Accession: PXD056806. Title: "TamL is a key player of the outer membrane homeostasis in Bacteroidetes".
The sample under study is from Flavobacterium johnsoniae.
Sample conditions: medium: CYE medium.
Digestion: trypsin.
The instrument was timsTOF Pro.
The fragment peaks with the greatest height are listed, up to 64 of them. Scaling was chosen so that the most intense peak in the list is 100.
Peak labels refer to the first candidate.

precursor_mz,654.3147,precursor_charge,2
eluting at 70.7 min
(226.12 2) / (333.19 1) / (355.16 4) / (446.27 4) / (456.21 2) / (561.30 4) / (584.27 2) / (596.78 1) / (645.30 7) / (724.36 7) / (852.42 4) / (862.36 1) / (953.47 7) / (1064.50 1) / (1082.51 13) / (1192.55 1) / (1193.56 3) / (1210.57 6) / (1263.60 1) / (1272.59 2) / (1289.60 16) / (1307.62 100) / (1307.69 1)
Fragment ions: y3 +TGR 333.19, y4 +L 446.27, y5 +D 561.30, y6 +Y 724.36, y7 +Q 852.42, y8 +T 953.47, y9 +E 1082.51, y10 +Q 1210.57, b2 +PQ 226.12, b3 +E 355.16, b4 +T 456.21, b5 +Q 584.27, b7 +YD 862.36, y9-18 1064.50, y10-18 1192.55, y10-18(2+) 596.78, precursor-18(2+) 645.30, precursor 1307.62
Candidates, best first: {"PQETQYDLTGR": 0.99}
Modified residues: none
Formula: C55H86N16O21
Calculated mass: 1306.6153 Da
Precursor mass error: -0.4 ppm
Matched intensity: 88%
Bond coverage: 8 of 10
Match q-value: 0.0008
Protein match: RagB/SusD domain protein (Fjoh_0404, A5FMX2)
Residues: 75-85
Termini: one end was not made by the enzyme